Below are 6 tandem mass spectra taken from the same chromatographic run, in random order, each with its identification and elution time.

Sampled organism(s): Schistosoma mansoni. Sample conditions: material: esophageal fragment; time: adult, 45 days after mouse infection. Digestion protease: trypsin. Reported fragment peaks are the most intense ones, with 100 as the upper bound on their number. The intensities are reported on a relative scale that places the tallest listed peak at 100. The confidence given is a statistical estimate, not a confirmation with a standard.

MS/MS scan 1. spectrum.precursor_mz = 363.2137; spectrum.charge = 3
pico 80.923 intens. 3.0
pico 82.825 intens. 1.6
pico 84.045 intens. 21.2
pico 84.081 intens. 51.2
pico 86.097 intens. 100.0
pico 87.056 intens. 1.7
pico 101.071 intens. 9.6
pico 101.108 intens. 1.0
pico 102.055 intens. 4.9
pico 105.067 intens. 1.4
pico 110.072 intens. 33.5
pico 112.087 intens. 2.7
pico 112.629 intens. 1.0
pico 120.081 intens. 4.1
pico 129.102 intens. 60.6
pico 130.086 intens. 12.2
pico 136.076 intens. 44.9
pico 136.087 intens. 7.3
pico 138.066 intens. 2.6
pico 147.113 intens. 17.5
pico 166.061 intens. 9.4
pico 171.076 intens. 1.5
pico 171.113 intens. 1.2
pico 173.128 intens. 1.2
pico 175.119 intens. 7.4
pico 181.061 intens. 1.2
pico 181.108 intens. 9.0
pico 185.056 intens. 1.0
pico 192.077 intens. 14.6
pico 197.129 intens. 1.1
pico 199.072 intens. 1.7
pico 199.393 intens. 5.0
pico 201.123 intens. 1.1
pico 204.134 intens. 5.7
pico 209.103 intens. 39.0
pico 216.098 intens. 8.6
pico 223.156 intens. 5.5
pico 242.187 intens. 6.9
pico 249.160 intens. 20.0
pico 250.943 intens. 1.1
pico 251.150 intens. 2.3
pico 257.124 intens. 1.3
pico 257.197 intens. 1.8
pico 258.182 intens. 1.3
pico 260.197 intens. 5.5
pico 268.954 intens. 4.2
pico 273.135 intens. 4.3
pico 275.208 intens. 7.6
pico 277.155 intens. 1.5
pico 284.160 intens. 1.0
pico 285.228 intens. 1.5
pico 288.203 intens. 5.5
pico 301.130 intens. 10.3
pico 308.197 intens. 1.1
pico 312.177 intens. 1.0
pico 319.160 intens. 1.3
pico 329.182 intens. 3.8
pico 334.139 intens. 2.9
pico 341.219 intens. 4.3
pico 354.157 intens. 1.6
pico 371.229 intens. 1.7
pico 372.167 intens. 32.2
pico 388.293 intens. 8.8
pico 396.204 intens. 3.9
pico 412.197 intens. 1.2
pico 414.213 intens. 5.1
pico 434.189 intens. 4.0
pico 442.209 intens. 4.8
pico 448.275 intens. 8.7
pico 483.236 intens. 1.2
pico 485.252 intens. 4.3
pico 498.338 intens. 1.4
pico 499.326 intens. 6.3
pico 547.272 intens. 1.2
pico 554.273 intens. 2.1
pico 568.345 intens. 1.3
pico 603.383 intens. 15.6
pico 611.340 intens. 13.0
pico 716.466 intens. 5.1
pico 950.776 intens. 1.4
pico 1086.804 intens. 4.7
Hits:
1. AHYLSQLKK (prob. 99%)
Explained peaks: 84.045: immonium Q-NH3, 84.081: immonium K-NH3, 86.097: immonium L/I, 101.071: immonium Q, 101.108: immonium K, 110.072: immonium H, 129.102: y(1)-H2O, 130.086: y(1)-NH3, 136.076: immonium Y, 147.113: y(1), 173.128: internal-LS-CO, 181.108: a(2), 201.123: internal-LS, 209.103: b(2), 216.098: internal-SQ, 242.187: internal-LK, 249.160: internal-YL-CO, 257.197: y(2)-H2O, 258.182: y(2)-NH3, 273.135: internal-HY-CO, 275.208: y(2), 277.155: internal-YL, 301.130: internal-HY, 329.182: internal-LSQ, 354.157: b(3)-H2O, 372.167: b(3), 388.293: y(3), 414.213: internal-HYL, 485.252: b(4), 498.338: y(4)-H2O, 499.326: y(4)-NH3, 554.273: b(5)-H2O, 603.383: y(5), 716.466: y(6)
Retention time: 25.1 min

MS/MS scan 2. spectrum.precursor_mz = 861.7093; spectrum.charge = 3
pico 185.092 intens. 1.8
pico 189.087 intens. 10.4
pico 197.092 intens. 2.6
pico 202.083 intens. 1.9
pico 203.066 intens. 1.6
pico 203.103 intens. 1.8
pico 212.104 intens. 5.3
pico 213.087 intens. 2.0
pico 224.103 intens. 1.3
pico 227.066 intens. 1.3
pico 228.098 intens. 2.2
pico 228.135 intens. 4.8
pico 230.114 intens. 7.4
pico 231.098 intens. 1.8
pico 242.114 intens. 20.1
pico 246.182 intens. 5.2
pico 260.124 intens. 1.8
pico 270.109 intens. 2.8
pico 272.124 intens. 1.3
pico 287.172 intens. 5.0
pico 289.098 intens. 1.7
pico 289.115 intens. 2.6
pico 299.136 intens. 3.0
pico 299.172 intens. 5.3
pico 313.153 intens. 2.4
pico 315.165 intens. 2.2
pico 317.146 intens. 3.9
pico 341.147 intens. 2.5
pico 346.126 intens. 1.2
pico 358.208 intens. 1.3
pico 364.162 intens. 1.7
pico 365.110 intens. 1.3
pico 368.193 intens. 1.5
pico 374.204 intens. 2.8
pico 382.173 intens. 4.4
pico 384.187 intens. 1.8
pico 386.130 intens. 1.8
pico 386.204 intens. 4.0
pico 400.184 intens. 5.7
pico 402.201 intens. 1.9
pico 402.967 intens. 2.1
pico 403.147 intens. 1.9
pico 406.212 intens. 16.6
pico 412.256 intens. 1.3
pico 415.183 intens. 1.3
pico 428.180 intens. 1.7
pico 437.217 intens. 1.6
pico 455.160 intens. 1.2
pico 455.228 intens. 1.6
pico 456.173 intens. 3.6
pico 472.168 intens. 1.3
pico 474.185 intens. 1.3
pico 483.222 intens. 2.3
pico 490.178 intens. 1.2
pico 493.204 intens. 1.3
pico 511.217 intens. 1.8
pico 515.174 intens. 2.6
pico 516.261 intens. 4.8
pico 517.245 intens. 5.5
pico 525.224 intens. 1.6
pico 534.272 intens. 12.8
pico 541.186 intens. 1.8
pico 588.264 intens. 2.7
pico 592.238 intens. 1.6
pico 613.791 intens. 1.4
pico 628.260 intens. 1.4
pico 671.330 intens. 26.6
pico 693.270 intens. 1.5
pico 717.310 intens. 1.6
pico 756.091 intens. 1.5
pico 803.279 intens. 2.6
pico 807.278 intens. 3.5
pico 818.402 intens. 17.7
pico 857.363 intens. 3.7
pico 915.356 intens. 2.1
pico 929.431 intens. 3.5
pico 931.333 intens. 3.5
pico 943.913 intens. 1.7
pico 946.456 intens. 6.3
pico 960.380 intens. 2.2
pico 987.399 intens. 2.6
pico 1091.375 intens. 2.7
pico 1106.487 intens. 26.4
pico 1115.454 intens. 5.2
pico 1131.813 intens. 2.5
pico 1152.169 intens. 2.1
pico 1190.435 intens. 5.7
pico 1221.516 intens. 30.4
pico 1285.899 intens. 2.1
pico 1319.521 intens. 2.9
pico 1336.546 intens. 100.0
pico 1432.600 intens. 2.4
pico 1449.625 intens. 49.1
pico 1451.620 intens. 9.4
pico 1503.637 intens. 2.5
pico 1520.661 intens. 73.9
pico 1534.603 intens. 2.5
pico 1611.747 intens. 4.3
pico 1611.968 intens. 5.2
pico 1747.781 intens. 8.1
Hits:
1. STAGTEDSSGGIAIDDC[Carbamidomethyl]QFHQC[Carbamidomethyl]VK (prob. 99%)
Explained peaks: 189.087: b(2), 202.083: internal-SGG, 203.066: internal-DS, 203.103: internal-TE-CO, 212.104: internal-TAG-H2O, 213.087: internal-TE-H2O, 228.135: internal-GGI, 230.114: internal-TAG, 231.098: internal-TE, 242.114: b(3)-H2O, 246.182: y(2), 260.124: b(3), 289.098: internal-C[Carbamidomethyl]Q, 289.115: internal-SSGG, 299.136: b(4)-H2O, 299.172: internal-GGIA, 315.165: internal-SGGI, 317.146: b(4), 346.126: internal-TED, 400.184: b(5)-H2O, 403.147: internal-GTED, 406.212: y(3), 415.183: internal-AIDD, 516.261: y(4)-H2O, 517.245: y(4)-NH3, 525.224: internal-HQC[Carbamidomethyl]V, 534.272: y(4), 671.330: y(5), 818.402: y(6), 929.431: y(7)-NH3, 946.456: y(7), 1106.487: y(8), 1221.516: y(9), 1319.521: y(10)-NH3, 1336.546: y(10), 1432.600: y(11)-NH3, 1449.625: y(11), 1503.637: y(12)-NH3, 1520.661: y(12), 1747.781: y(15)
Retention time: 40.3 min

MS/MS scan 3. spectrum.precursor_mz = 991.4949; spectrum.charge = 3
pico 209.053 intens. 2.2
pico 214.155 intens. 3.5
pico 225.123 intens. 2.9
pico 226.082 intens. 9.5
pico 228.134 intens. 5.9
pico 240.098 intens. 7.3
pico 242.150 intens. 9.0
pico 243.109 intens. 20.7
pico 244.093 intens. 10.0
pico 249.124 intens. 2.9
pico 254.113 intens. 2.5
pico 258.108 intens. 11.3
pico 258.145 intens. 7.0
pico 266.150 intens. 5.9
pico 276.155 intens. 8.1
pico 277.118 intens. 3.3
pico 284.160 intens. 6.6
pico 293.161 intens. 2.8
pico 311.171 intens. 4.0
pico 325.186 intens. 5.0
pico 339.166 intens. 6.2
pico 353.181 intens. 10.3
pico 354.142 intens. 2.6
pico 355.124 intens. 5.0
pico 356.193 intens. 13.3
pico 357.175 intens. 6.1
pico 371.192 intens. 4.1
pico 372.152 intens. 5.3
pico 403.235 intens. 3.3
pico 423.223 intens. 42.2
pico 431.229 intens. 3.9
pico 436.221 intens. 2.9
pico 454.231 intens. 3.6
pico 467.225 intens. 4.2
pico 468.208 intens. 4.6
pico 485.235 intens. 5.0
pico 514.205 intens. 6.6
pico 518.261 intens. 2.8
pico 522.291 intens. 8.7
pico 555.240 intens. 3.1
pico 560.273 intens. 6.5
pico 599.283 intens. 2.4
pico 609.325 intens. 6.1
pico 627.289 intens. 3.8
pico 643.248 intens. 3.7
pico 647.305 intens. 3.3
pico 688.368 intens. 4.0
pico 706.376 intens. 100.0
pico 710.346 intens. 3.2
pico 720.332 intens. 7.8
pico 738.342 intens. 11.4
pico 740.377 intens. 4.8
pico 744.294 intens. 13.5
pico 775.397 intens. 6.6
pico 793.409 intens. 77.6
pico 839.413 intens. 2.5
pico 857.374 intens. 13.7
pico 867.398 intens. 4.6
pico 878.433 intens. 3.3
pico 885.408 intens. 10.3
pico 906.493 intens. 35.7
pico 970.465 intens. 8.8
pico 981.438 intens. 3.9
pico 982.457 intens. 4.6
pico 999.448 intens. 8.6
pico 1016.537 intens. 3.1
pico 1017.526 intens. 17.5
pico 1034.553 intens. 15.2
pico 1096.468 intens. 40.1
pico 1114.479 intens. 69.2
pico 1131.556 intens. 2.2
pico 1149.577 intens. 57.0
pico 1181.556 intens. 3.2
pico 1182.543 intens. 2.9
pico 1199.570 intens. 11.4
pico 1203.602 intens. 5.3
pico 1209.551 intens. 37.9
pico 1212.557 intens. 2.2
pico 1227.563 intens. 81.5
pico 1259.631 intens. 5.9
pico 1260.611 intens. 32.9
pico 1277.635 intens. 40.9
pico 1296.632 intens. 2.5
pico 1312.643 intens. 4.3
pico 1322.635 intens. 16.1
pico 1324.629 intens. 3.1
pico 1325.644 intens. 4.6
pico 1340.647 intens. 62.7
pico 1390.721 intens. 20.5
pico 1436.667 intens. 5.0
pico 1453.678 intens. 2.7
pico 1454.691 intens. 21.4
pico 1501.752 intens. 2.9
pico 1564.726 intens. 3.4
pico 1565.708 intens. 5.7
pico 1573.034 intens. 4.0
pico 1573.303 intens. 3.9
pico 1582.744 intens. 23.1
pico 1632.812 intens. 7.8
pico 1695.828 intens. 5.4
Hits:
1. EQITEHFNDIINQLQDQLSPSVFEK (prob. 99%)
Explained peaks: 214.155: internal-QI-CO, 228.134: internal-IN, 240.098: b(2)-H2O, 242.150: internal-QI, 243.109: internal-NQ, 244.093: internal-QD, 249.124: internal-FE-CO, 258.108: b(2), 258.145: y(2)-H2O, 266.150: internal-PSV-H2O, 276.155: y(2), 277.118: internal-FE, 284.160: internal-PSV, 353.181: b(3)-H2O, 356.193: internal-INQ, 357.175: internal-LQD, 371.192: b(3), 372.152: internal-QDQ, 423.223: y(3), 431.229: internal-PSVF, 454.231: b(4)-H2O, 485.235: internal-QLQD, 514.205: internal-HFND, 522.291: y(4), 560.273: internal-PSVFE, 609.325: y(5), 688.368: y(6)-H2O, 706.376: y(6), 710.346: a(6), 720.332: b(6)-H2O, 738.342: b(6), 775.397: y(7)-H2O, 793.409: y(7), 839.413: b(14)-H2O(2+), 867.398: b(7)-H2O, 885.408: b(7), 906.493: y(8), 981.438: b(8)-H2O, 999.448: b(8), 1016.537: y(9)-H2O, 1017.526: y(9)-NH3, 1034.553: y(9), 1096.468: b(9)-H2O, 1114.479: b(9), 1149.577: y(10), 1199.570: a(10), 1209.551: b(10)-H2O, 1227.563: b(10), 1259.631: y(11)-H2O, 1260.611: y(11)-NH3, 1277.635: y(11), 1322.635: b(11)-H2O, 1340.647: b(11), 1390.721: y(12), 1436.667: b(12)-H2O, 1454.691: b(12), 1501.752: y(13)-NH3, 1564.726: b(13)-H2O, 1565.708: b(13)-NH3, 1582.744: b(13), 1632.812: y(14), 1695.828: b(14)
Retention time: 79.3 min

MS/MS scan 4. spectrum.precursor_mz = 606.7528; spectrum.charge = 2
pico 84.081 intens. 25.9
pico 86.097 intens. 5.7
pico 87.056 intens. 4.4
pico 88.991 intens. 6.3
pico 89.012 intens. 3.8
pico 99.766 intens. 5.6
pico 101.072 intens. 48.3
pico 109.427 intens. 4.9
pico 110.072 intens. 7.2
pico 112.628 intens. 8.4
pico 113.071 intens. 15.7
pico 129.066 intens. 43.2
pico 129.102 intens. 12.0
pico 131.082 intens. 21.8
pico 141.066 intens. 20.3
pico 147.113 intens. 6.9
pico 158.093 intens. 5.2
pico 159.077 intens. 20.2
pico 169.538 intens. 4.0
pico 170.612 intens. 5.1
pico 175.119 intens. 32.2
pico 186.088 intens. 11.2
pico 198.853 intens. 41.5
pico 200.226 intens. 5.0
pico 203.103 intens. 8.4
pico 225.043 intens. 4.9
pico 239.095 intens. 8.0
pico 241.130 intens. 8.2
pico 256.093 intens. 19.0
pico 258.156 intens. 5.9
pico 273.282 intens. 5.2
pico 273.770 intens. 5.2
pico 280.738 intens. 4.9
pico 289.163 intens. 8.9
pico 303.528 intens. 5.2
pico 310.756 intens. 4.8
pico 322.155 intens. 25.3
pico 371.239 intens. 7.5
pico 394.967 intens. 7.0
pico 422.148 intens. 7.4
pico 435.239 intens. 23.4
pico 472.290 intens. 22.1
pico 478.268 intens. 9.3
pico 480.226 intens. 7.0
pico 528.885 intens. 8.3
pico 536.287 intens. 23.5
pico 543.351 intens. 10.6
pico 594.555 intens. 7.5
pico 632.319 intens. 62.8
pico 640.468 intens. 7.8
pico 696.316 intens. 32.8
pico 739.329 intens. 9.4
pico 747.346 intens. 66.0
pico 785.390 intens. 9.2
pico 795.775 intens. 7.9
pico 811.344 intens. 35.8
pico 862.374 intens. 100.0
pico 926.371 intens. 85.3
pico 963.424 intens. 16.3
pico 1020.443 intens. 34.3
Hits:
1. GAGTDDC[Carbamidomethyl]TLM[Oxidation]R (prob. 99%)
Explained peaks: 86.097: immonium L/I, 101.072: a(2), 129.066: b(2), 158.093: a(3), 175.119: y(1), 186.088: b(3), 258.156: y(2)-CH4SO, 322.155: y(2), 371.239: y(3)-CH4SO, 435.239: y(3), 472.290: y(4)-CH4SO, 536.287: y(4), 632.319: y(5)-CH4SO, 696.316: y(5), 747.346: y(6)-CH4SO, 811.344: y(6), 862.374: y(7)-CH4SO, 926.371: y(7), 963.424: y(8)-CH4SO, 1020.443: y(9)-CH4SO
Retention time: 22.0 min

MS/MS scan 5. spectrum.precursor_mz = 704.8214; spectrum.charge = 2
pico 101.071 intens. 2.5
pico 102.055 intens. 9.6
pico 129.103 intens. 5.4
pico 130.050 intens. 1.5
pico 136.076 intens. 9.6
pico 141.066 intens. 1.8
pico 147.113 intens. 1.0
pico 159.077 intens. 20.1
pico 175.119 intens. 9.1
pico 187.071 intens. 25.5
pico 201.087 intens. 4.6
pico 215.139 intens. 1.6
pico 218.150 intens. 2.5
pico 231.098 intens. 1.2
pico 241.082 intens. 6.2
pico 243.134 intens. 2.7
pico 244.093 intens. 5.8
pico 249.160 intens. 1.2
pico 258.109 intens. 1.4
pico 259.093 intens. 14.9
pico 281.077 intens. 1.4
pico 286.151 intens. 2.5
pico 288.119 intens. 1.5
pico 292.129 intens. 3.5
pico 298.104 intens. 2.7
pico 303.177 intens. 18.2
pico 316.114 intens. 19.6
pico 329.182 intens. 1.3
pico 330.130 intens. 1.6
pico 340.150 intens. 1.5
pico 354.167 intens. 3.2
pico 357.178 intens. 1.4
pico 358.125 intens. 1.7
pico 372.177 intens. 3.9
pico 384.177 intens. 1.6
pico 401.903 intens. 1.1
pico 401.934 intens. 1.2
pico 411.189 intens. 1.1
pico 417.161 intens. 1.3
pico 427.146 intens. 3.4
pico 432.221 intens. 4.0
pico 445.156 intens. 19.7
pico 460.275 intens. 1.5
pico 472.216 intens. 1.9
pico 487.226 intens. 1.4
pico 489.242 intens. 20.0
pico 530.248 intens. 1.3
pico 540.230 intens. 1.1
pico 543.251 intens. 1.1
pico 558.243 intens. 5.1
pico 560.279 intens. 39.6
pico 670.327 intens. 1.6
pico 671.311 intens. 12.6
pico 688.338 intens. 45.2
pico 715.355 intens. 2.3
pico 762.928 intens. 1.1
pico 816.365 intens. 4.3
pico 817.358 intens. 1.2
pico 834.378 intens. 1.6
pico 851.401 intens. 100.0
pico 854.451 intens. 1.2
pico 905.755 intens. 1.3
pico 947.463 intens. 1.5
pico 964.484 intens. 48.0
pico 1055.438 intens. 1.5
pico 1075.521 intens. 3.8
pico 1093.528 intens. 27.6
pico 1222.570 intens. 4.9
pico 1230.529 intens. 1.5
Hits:
1. DAEELYQAGEQR (prob. 99%)
Explained peaks: 101.071: immonium Q, 102.055: immonium E, 136.076: immonium Y, 159.077: a(2), 175.119: y(1), 187.071: b(2), 201.087: internal-AE, 215.139: internal-EL-CO, 231.098: internal-EE-CO, 241.082: internal-EE-H2O, 243.134: internal-EL, 258.109: internal-EQ, 259.093: internal-EE, 286.151: y(2)-NH3, 288.119: a(3), 292.129: internal-YQ, 298.104: b(3)-H2O, 303.177: y(2), 316.114: b(3), 330.130: internal-AEE, 354.167: internal-EEL-H2O, 372.177: internal-EEL, 417.161: a(4), 427.146: b(4)-H2O, 432.221: y(3), 445.156: b(4), 472.216: y(4)-NH3, 489.242: y(4), 530.248: a(5), 540.230: b(5)-H2O, 543.251: y(5)-NH3, 558.243: b(5), 560.279: y(5), 670.327: y(6)-H2O, 671.311: y(6)-NH3, 688.338: y(6), 834.378: y(7)-NH3, 851.401: y(7), 947.463: y(8)-NH3, 964.484: y(8), 1075.521: y(9)-H2O, 1093.528: y(9), 1222.570: y(10)
Retention time: 36.6 min

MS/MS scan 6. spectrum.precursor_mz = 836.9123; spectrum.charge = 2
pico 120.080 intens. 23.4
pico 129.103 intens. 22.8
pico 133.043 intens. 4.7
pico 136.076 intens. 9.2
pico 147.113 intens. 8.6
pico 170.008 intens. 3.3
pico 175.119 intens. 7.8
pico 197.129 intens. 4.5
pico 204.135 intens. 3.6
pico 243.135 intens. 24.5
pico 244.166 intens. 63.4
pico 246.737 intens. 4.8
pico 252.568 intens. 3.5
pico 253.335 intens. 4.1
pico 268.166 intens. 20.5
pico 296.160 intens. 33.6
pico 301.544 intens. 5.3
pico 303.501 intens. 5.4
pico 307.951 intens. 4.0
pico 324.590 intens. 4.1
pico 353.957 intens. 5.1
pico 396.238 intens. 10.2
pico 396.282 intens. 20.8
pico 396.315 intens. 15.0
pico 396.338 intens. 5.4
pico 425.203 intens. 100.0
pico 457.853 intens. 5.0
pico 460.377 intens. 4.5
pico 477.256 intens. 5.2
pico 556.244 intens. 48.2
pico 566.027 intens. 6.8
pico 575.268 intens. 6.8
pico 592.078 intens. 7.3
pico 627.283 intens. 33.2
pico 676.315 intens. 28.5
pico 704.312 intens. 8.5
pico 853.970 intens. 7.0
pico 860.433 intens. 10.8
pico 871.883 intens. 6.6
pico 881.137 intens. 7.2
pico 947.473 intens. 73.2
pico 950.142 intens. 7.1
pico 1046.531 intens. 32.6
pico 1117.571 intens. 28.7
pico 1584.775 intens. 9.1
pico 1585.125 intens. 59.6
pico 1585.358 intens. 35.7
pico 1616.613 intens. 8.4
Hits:
1. [Gln->pyro-Glu]-QAIEMAVSALTTDDPK (prob. 99%)
Explained peaks: 129.103: y(1)-H2O, 147.113: y(1), 243.135: internal-IE, 244.166: y(2), 268.166: a(3), 296.160: b(3), 425.203: b(4), 556.244: b(5), 575.268: y(5), 627.283: b(6), 676.315: y(6), 860.433: y(8), 947.473: y(9), 1046.531: y(10), 1117.571: y(11)
Retention time: 79.8 min